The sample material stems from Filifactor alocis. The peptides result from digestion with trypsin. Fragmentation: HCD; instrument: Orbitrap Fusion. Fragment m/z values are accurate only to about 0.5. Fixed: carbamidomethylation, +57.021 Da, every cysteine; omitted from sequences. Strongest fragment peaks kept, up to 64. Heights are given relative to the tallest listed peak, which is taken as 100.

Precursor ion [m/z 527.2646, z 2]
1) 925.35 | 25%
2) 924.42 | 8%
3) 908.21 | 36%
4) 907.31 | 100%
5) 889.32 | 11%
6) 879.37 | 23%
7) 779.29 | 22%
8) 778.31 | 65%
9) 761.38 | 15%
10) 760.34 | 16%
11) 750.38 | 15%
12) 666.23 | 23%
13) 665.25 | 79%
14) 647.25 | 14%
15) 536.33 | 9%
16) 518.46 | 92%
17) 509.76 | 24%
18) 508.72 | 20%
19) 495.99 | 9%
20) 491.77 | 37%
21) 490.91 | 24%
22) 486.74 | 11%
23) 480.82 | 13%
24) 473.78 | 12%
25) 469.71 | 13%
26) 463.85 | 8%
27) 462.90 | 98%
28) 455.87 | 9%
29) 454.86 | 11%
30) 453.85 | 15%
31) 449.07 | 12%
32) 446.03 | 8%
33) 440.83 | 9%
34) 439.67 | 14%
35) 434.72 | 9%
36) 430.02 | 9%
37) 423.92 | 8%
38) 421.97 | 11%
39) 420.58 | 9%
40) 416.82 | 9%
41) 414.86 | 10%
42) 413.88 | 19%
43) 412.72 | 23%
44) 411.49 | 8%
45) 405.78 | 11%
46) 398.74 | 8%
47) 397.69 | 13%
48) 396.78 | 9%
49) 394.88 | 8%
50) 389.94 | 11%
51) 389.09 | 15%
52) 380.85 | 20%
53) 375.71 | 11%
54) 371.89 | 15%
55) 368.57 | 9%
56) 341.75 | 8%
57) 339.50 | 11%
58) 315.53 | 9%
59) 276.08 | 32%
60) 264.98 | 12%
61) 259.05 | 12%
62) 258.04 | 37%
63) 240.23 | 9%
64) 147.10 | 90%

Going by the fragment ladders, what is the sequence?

Neutral mass 1052.515 Da (precursor m/z 527.2646, 2+).

y series read C-terminus first; origin at water plus a proton (19.018):
y1 147.10: +128.08 = K/Q
y2 276.08: +128.98 = E
y3 389.09: +113.01 = L/I
y 761.38: +372.29 = tentatively W + W
y 924.42: +163.04 = Y
Delta mass, final y ion to intact peptide (MH+): 129.10 = E

Here is the b series, read from the N-terminus and starting from a proton (1.007):
b 449.07: +448.06 = a stretch of undetermined residues
b 536.33: +87.26 = S
b 665.25: +128.92 = E
b 778.31: +113.06 = L/I
b 907.31: +129.00 = E
Gap from the last b ion to MH+ - H2O: 128.20 = K/Q

The complement of y 761.38 lies 155.92 from b 449.07: R

matched_peptide = EYRSEIEK; calculated_mass = 1052.514 Da. The masses do not tell L from I or K from Q, so that choice is not read from the ladders.

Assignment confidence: 99%
Peaks accounted for: y(1)+ at 147.10; y(2)-H2O+ at 258.04; a(2)+ at 264.98; y(2)+ at 276.08; y(3)+ at 389.09; b(3)+ at 449.07; y(7)++ at 462.90; p-H2O++ at 518.46; b(4)+ at 536.33; b(5)-H2O+ at 647.25; b(5)+ at 665.25; b(5)+ M+1 at 666.23; b(6)-H2O+ at 760.34; y(6)+ at 761.38; b(6)+ at 778.31; b(6)+ M+1 at 779.29; a(7)+ at 879.37; b(7)-H2O+ at 889.32; b(7)+ at 907.31; b(7)+ M+1 at 908.21; y(7)+ at 924.42